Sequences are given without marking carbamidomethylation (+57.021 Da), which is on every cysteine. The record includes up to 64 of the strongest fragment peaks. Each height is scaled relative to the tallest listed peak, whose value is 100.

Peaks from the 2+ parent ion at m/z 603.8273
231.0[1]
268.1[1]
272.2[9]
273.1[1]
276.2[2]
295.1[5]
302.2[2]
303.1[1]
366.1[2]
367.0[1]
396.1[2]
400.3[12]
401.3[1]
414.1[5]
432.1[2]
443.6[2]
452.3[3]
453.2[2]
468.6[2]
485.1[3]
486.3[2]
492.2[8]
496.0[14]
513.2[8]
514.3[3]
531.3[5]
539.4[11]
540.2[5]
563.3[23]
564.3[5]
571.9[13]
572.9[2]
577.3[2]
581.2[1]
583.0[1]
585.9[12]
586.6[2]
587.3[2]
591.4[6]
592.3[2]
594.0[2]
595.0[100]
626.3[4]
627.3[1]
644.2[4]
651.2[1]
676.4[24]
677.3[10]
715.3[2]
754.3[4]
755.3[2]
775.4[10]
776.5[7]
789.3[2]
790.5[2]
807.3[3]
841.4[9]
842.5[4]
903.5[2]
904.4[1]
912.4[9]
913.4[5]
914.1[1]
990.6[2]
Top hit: ESSQVLYKPR
Assignment confidence: almost certain, 99%
Alternatives: none
PTMs: none; Error: -0.3 ppm; Matched intensity: 65%; Residues whose order the peaks leave open: P9-R10
Peaks accounted for: y2 = 272.2, y3 = 400.3, y3 iso1 = 401.3, b4-H2O = 414.1, y7²⁺ = 452.3, y8²⁺ = 496.0, b5-H2O = 513.2, b5 = 531.3, y9²⁺ = 539.4, y4 = 563.3, y4 iso1 = 564.3, parent-H2O²⁺ = 595.0, b6-H2O = 626.3, b6 = 644.2, y5 = 676.4, y5 iso1 = 677.3, y6 = 775.4, b7-H2O = 789.3, b7 = 807.3, y7 = 903.5, y7 iso1 = 904.4

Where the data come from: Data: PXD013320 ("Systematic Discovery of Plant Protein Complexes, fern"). Biological source: Ceratopteris richardii. Enzymatic digestion was performed using trypsin. What were the spectra measured on? Orbitrap Fusion. Fragment tolerance: 0.5 m/z.